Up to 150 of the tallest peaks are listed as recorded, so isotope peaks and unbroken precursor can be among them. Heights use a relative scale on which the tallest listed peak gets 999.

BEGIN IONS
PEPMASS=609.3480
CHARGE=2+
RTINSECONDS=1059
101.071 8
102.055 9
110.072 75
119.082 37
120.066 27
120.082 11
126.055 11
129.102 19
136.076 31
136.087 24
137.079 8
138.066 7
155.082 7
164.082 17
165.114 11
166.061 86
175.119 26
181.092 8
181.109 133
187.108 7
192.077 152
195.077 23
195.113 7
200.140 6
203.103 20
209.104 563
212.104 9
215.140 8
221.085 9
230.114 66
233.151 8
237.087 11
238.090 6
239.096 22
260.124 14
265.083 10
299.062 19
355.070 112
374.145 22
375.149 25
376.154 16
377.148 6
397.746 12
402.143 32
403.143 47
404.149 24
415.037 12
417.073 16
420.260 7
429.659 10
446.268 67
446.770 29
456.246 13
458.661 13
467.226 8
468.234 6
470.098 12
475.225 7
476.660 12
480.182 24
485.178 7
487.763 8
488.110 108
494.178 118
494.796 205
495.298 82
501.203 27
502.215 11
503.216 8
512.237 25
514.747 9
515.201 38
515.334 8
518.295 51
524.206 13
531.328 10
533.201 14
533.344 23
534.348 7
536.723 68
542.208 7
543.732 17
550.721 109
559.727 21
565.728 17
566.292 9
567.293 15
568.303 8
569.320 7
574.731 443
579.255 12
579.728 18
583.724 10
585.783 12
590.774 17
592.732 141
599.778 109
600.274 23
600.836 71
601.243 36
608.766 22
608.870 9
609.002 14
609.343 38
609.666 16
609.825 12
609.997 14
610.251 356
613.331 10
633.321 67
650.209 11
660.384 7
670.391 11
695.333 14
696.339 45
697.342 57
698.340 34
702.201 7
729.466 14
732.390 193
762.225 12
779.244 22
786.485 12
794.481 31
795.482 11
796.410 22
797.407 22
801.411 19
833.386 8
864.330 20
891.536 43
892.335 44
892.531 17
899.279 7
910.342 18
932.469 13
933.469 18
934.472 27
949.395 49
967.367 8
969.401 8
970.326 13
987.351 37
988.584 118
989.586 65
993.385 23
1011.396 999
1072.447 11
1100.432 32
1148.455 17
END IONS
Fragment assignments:
| m/z | ion |
|---|---|
| 101.07 | immonium Q |
| 203.10 | y2 |
| 212.10 | b2-H2O |
| 230.11 | b2 |
| 260.12 | y3 |
| 397.75 | y8^2 |
| 446.27 | y9^2 |
| 446.77 | y9^2 isotope |
| 456.25 | y5 |
| 494.80 | y10^2 |
| 495.30 | y10^2 isotope |
| 600.84 | prec-NH3^2 |
| 794.48 | y8 |
| 795.48 | y8 isotope |
| 891.54 | y9 |
| 988.58 | y10 |
| 989.59 | y10 isotope |
Sequence: TQPPPKLPVGPS
Est. probability: 0.40
Observed mass: 1216.681 Da

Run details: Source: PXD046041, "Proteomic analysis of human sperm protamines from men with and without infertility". Sample from Homo sapiens. Hypotonic sperm lysis, reduction/alkylation, HCl acid extraction and TCA precipitation of protamines; SDS-PAGE protamine 1/2 bands digested with trypsin, chymotrypsin or elastase; nanoLC C18 30 min gradient, Orbitrap Fusion Lumos data-dependent MS/MS. Experimental condition: material: sperm; extract: acid-extracted protamines, gel bands of protamine 1 and 2. Cleaved with trypsin. Instrument used: Orbitrap Fusion Lumos.